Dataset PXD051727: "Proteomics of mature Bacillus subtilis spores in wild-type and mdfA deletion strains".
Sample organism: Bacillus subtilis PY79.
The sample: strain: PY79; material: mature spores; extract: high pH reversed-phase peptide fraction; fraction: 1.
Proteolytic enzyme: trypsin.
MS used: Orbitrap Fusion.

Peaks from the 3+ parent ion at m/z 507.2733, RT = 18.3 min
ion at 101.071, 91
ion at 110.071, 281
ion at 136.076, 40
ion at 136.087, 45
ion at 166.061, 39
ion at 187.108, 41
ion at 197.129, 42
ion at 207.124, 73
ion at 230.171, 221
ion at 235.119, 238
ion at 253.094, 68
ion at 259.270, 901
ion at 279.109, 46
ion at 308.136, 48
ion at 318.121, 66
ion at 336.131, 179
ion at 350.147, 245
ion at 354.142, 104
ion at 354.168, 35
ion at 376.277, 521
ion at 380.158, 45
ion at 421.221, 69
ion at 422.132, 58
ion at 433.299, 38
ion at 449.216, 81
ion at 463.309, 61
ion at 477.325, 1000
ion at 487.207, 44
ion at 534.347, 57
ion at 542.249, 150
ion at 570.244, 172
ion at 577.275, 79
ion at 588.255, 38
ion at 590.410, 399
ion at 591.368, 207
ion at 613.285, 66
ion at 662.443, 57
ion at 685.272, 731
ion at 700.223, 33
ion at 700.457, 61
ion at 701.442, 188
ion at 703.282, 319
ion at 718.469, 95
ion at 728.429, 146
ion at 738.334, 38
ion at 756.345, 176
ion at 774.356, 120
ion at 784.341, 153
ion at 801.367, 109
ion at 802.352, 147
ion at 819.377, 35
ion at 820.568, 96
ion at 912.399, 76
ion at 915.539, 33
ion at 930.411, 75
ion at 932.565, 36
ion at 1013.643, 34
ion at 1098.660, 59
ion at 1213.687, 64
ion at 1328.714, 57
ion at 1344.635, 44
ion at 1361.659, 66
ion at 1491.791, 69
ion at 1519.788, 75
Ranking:
  ESHPHDVQITK[TMT6plex] [99%]
Mods: a TMT 6/10/11-plex tag on K11; Calculated monoisotopic mass: 1518.7993 Da; Precursor error: -0.8 ppm; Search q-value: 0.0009
Peak assignments: y2 = 477.325, b6-H2O = 685.272, y1 = 376.277, y3 = 590.410, b6 = 703.282, immonium H = 110.071, int. PHD = 350.147, int. HP = 235.119, intact tag = 230.171, y4-NH3 = 701.442, b3-H2O = 336.131, b5-H2O = 570.244, b7-H2O = 784.341, b7 = 802.352, a7 = 774.356, b3 = 354.142, y4 = 718.469, immonium Q = 101.071, int. PHDV = 449.216, int. PHDVQ = 577.275, b8-H2O = 912.399, b8 = 930.411, int. HP-CO = 207.124, int. HD = 253.094, y4-H2O = 700.457, int. HPHD = 487.207, b5 = 588.255, y6 = 932.565, y6-NH3 = 915.539